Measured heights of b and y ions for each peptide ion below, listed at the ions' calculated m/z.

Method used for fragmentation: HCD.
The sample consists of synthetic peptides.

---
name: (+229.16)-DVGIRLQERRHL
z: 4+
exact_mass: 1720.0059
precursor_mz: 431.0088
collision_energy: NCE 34
Mz: [132.1019, 269.1608, 291.1852, 345.1971, 385.7397, 407.5827, 419.7357, 425.2619, 426.5898, 432.9244, 442.2818, 444.2656, 459.6126, 476.2778, 484.9581, 501.2870, 506.3111, 530.6443, 570.8323, 614.3711, 648.8829, 710.4056]
abundance: [8, 9, 9, 100, 7, 1, 8, 3, 2, 2, 1, 13, 66, 12, 30, 33, 6, 2, 11, 3, 5, 1]
ion: ["y(1)", "y(2)", "y(4)++", "b(1)", "b(5)++", "y(9)+++", "y(6)++", "y(3)", "y(10)+++", "b(9)+++", "b(6)++", "b(2)", "y(11)+++", "y(7)++", "b(10)+++", "b(3)", "b(7)++", "b(11)+++", "b(8)++", "b(4)", "b(9)++", "y(5)"]

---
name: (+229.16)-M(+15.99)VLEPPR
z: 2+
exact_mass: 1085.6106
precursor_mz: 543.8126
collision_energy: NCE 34
Mz: [175.1190, 272.1717, 369.2245, 377.2056, 476.2740, 589.3581, 611.3511, 710.4196, 718.4007, 815.4534]
abundance: [20, 2, 100, 5, 4, 4, 4, 5, 23, 2]
ion: ["y(1)", "y(2)", "y(3)", "b(1)", "b(2)", "b(3)", "y(5)", "y(6)", "b(4)", "b(5)"]

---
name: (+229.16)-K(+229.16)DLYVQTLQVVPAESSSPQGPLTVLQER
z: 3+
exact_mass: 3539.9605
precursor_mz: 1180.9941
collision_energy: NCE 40
Mz: [175.1190, 294.2177, 304.1616, 351.7312, 408.2732, 432.2201, 489.8049, 539.3391, 545.3042, 587.4281, 603.3683, 619.3486, 644.3726, 653.8922, 702.4550, 710.4342, 745.4203, 774.4635, 815.5391, 823.9977, 858.5043, 955.5571, 978.6024, 1012.5786, 1077.6709, 1140.6372, 1205.7294, 1237.6899, 1306.7771, 1324.7219, 1411.7540, 1419.8612, 1498.7860, 1547.9198, 1627.8286, 1646.9882, 1698.8657, 1795.9185, 1894.9869]
abundance: [10, 1, 2, 29, 15, 6, 42, 44, 9, 7, 100, 2, 15, 100, 26, 37, 8, 65, 15, 5, 2, 11, 32, 22, 27, 4, 20, 37, 10, 10, 7, 8, 11, 8, 3, 3, 3, 23, 2]
ion: ["y(1)", "b(1)++", "y(2)", "b(2)++", "b(3)++", "y(3)", "b(4)++", "b(5)++", "y(4)", "b(1)", "b(6)++", "y(11)++", "y(5)", "b(7)++", "b(2)", "b(8)++", "y(6)", "b(9)++", "b(3)", "b(10)++", "y(7)", "y(8)", "b(4)", "y(9)", "b(5)", "y(10)", "b(6)", "y(11)", "b(7)", "y(12)", "y(13)", "b(8)", "y(14)", "b(9)", "y(15)", "b(10)", "y(16)", "y(17)", "y(18)"]

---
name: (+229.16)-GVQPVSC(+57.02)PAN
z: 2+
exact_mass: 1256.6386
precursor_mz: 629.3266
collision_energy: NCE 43
Mz: [133.0608, 204.0979, 287.1917, 301.1506, 386.2601, 461.1813, 514.3187, 611.3714, 710.4398, 797.4719, 957.5025]
abundance: [8, 13, 11, 25, 32, 2, 100, 6, 15, 11, 2]
ion: ["y(1)", "y(2)", "b(1)", "y(3)", "b(2)", "y(4)", "b(3)", "b(4)", "b(5)", "b(6)", "b(7)"]

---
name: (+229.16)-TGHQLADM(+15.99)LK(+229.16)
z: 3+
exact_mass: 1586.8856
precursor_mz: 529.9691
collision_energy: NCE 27
Mz: [263.1528, 318.7012, 327.1821, 376.2147, 376.2757, 383.7241, 388.2393, 411.7333, 419.2426, 468.2753, 476.7561, 489.3598, 525.2983, 532.3046, 550.2738, 606.8159, 636.3952, 653.3568, 751.4221, 766.4409, 822.4592, 837.4780, 935.5433, 952.5049]
abundance: [3, 5, 100, 6, 38, 73, 1, 4, 51, 5, 55, 25, 30, 6, 35, 8, 15, 8, 22, 4, 20, 2, 4, 2]
ion: ["b(3)++", "y(3)++", "b(4)++", "y(4)++", "y(1)", "b(5)++", "b(2)", "y(5)++", "b(6)++", "y(6)++", "b(7)++", "y(2)", "b(3)", "y(7)++", "b(8)++", "b(9)++", "y(3)", "b(4)", "y(4)", "b(5)", "y(5)", "b(6)", "y(6)", "b(7)"]